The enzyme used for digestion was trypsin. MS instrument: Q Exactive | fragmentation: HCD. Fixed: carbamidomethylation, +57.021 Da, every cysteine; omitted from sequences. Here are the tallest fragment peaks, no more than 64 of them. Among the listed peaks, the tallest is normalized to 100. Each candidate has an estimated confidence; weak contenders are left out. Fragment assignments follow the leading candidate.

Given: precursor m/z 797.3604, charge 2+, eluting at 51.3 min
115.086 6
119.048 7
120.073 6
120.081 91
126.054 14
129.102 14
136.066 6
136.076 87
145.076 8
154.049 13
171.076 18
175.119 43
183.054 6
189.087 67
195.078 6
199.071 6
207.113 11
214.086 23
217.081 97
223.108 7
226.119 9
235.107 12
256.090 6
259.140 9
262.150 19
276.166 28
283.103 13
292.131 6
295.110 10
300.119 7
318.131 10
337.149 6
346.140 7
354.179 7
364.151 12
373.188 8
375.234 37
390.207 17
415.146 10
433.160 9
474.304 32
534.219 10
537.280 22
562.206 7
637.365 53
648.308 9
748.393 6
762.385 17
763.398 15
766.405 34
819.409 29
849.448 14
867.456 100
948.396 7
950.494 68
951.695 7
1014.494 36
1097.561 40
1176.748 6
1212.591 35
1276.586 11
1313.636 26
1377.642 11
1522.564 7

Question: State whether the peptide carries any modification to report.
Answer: Yes, record oxidation on M6.

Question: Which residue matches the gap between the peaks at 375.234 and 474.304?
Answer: The gap equals 99.070 and corresponds to valine (V), which has a residue mass of 99.068.

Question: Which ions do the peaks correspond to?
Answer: {"120.081": "F immonium", "136.076": "Y immonium", "175.119": "y1", "189.087": "a2", "199.071": "b2-H2O", "217.081": "b2", "259.140": "y2-NH3", "276.166": "y2", "295.110": "internal FM[Oxidation]", "300.119": "b3-H2O", "318.131": "b3", "346.140": "internal TDF-H2O", "364.151": "internal TDF", "375.234": "y3", "415.146": "b4-H2O", "433.160": "b4", "474.304": "y4", "562.206": "b5-H2O", "637.365": "y5", "748.393": "y6-H2O", "766.405": "y6", "849.448": "y7-H2O", "867.456": "y7", "950.494": "y8-CH4SO", "1014.494": "y8", "1097.561": "y9-CH4SO", "1212.591": "y10-CH4SO", "1276.586": "y10", "1313.636": "y11-CH4SO", "1377.642": "y11"}

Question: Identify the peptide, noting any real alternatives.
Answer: SETDFM[Oxidation]TEYVVTR [99%]

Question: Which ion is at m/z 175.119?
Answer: It is y1 at m/z 175.119: the last residue (R), charge 1+.

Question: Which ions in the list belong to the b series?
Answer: b2, b3 and b4.

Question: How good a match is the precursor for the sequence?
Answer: The calculated m/z equals 797.3587; accordingly, the error equals +2.1 ppm.